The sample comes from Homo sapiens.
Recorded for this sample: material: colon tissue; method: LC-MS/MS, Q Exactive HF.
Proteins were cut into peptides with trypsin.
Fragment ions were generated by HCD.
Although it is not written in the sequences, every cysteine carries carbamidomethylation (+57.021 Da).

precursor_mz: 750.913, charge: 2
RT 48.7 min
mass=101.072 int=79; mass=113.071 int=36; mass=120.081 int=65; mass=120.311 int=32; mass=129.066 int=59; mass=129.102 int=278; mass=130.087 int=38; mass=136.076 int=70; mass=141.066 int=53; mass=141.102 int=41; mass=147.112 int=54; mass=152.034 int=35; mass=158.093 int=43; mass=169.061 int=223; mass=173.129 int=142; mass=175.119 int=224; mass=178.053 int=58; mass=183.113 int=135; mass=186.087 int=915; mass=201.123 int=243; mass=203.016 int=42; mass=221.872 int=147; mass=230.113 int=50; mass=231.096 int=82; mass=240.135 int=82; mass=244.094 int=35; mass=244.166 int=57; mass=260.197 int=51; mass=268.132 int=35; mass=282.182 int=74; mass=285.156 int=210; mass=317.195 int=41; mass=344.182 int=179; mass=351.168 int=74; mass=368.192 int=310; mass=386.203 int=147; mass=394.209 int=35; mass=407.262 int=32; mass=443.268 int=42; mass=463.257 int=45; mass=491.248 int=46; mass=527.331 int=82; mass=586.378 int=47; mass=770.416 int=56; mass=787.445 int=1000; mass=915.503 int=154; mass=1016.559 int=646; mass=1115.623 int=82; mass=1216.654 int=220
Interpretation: GQVTVTQPYPLAAR
How sure: 99%
Calculated mass: 1499.8096 Da
Share of listed intensity explained: 72%
Bond coverage: 9 of 13
Protein's organism: Homo sapiens
Order not shown by the fragments: G1-Q2, P8-Y9, P10-L11
Annotated peaks:
mass=101.072 int=79 ion=imm(Q); mass=113.071 int=36 ion=unknown; mass=120.081 int=65 ion=unknown; mass=120.311 int=32 ion=unknown; mass=129.066 int=59 ion=unknown; mass=129.102 int=278 ion=unknown; mass=130.087 int=38 ion=unknown; mass=136.076 int=70 ion=imm(Y); mass=141.066 int=53 ion=unknown; mass=141.102 int=41 ion=unknown; mass=147.112 int=54 ion=unknown; mass=152.034 int=35 ion=unknown; mass=158.093 int=43 ion=a2; mass=169.061 int=223 ion=b2-NH3; mass=173.129 int=142 ion=VT-CO internal; mass=175.119 int=224 ion=y1; mass=178.053 int=58 ion=unknown; mass=183.113 int=135 ion=VT-H2O internal; mass=186.087 int=915 ion=b2; mass=201.123 int=243 ion=VT internal; mass=203.016 int=42 ion=unknown; mass=221.872 int=147 ion=unknown; mass=230.113 int=50 ion=TQ internal; mass=231.096 int=82 ion=unknown; mass=240.135 int=82 ion=unknown; mass=244.094 int=35 ion=unknown; mass=244.166 int=57 ion=unknown; mass=260.197 int=51 ion=unknown; mass=268.132 int=35 ion=b3-NH3; mass=282.182 int=74 ion=PLA internal; mass=285.156 int=210 ion=b3; mass=317.195 int=41 ion=y3; mass=344.182 int=179 ion=unknown; mass=351.168 int=74 ion=unknown; mass=368.192 int=310 ion=b4-H2O; mass=386.203 int=147 ion=b4; mass=394.209 int=35 ion=unknown; mass=407.262 int=32 ion=unknown; mass=443.268 int=42 ion=unknown; mass=463.257 int=45 ion=unknown; mass=491.248 int=46 ion=unknown; mass=527.331 int=82 ion=y5; mass=586.378 int=47 ion=unknown; mass=770.416 int=56 ion=y7-NH3; mass=787.445 int=1000 ion=y7; mass=915.503 int=154 ion=y8; mass=1016.559 int=646 ion=y9; mass=1115.623 int=82 ion=y10; mass=1216.654 int=220 ion=unknown